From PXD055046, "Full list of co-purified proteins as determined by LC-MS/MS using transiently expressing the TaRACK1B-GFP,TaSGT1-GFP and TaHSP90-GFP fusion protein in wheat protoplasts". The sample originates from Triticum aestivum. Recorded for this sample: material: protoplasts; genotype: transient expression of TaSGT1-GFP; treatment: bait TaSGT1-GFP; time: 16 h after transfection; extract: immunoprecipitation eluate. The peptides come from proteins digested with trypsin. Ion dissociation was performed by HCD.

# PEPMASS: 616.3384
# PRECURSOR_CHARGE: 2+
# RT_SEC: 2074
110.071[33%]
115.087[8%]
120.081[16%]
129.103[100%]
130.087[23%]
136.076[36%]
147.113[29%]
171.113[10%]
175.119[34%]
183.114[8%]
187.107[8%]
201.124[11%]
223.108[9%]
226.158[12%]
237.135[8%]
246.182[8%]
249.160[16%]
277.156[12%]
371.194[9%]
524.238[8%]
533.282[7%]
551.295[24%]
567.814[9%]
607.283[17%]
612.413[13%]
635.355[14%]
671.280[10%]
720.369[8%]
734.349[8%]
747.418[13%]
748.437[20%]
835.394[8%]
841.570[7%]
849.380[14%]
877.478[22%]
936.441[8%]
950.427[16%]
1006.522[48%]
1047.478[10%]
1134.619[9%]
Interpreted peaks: y1 at 175.119, y5 at 635.355, y6 at 748.437, y7 at 877.478, y8 at 1006.522, y9 at 1134.619, y9 2+ at 567.814, b2 at 226.158, Imm-F at 120.081
Candidate: PKEELAEFLR - confident, 99%
PTMs: none | Intensity explained: 27% | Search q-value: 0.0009 | Stretches of unproven order: A6-L9